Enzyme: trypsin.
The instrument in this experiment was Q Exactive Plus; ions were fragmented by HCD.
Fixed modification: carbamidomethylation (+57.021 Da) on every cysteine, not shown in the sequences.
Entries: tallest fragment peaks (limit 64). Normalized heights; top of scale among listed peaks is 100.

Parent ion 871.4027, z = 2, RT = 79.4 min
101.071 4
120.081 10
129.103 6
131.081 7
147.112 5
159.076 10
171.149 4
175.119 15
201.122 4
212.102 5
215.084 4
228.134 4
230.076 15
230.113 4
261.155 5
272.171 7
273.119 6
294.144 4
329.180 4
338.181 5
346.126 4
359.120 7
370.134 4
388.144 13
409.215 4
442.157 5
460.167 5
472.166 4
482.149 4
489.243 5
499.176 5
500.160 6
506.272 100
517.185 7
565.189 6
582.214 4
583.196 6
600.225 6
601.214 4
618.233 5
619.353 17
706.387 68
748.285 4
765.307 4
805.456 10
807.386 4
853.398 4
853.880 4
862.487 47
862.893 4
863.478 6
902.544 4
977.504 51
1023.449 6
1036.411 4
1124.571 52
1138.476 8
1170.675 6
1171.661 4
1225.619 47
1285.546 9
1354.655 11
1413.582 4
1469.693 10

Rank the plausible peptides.
SANDETFDGVSLPAYR (confidence 0.99)

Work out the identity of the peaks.
y4 506.27 | y6 706.39 | y10 1124.57 | y9 977.50 | y8 862.49 | y11 1225.62 | y5 619.35 | y1 175.12 | ND internal 230.08 | b4 388.14 | y12 1354.66 | b2 159.08 | immonium F 120.08 | y13 1469.69 | y7 805.46 | b5 517.19 | a2 131.08 | NDE internal 359.12 | b5-17 500.16 | b6-18 600.23 | b3 273.12 | b6 618.23 | b5-18 499.18 | NDET internal 460.17 | y4-17 489.24 | y2 338.18 | b6-17 601.21 | b4-18 370.13 | y3 409.22 | precursor-17^2+ 862.89 | SL internal 201.12 | b10 1036.41 | b7 765.31 | b7-17 748.29 | DET internal 346.13